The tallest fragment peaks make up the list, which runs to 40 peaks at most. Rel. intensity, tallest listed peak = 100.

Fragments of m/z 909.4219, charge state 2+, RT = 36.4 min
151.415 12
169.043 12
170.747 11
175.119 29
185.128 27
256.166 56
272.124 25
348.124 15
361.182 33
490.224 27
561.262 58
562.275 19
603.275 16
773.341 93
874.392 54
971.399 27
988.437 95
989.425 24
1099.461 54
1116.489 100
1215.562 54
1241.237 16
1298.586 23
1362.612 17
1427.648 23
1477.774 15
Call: LAAAEM[Oxidation]VQNTPDAEGER (secure, 99%)
PTMs: oxidation on M6; Molecular formula: C73H120N22O30S; Error: +1.7 ppm; Cleavages seen: 12 of 16; Protein: Short-chain alcohol dehydrogenase/3-hydroxyacyl-CoA dehydrogenase (Rmet_0531, Q1LR09); Protein positions: 121-137; Measured neutral mass: 1816.829 Da
Fragment ions:
151.415 12 ?
169.043 12 ?
170.747 11 ?
175.119 29 y1
185.128 27 b2
256.166 56 b3
272.124 25 int. AAE
348.124 15 int. AEM[Oxidation]
361.182 33 y3
490.224 27 y4
561.262 58 y5
562.275 19 ?
603.275 16 b6
773.341 93 y7
874.392 54 y8
971.399 27 y9-NH3
988.437 95 y9
989.425 24 ?
1099.461 54 y10-NH3
1116.489 100 y10
1215.562 54 y11
1241.237 16 ?
1298.586 23 ?
1362.612 17 y12
1427.648 23 y13-CH4SO
1477.774 15 ?

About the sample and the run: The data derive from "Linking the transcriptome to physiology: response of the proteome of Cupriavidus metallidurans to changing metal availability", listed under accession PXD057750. Organism of origin: Cupriavidus metallidurans CH34. Cleavage enzyme: trypsin. These are HCD spectra acquired on Orbitrap Exploris 480.